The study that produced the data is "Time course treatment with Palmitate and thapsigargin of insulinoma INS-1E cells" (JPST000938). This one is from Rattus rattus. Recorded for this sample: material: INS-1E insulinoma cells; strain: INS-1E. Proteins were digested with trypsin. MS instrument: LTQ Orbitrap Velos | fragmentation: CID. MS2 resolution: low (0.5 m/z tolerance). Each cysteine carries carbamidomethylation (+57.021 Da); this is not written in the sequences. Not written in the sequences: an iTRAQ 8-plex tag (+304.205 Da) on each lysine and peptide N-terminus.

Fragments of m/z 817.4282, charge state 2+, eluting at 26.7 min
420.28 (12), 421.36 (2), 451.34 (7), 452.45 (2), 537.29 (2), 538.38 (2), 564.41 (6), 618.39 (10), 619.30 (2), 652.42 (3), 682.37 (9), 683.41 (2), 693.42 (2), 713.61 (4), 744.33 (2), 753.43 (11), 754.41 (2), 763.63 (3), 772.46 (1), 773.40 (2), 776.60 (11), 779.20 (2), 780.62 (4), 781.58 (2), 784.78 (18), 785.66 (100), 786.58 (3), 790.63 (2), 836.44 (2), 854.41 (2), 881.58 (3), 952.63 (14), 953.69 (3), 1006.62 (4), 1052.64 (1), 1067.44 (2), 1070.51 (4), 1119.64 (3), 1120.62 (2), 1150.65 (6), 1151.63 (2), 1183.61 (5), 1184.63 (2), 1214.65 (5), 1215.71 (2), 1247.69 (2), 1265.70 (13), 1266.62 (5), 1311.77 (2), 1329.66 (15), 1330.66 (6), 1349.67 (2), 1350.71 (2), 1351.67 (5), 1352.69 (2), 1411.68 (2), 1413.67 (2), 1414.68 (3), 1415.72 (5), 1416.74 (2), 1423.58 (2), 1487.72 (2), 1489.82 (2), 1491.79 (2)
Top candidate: DM[Oxidation]DATSELK
Chance of being right: 0.99
Competing matches: n/a
Modified residues: oxidation on M2
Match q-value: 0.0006
Protein match: ER membrane protein complex subunit 5 (Mmgt1, B5DF51)
Precursor neutral mass: 1632.842 Da
Fragment ions:
420.28: b1
421.36: b1+i
451.34: y1
452.45: y1+i
564.41: y2
682.37: b3
683.41: b3+i
753.43: b4
754.41: b4+i
763.63: y4-NH3
780.62: y4
781.58: y4+i
854.41: b5
881.58: y5
952.63: y6
953.69: y6+i
1070.51: b7
1183.61: b8
1184.63: b8+i
1214.65: y8
1215.71: y8+i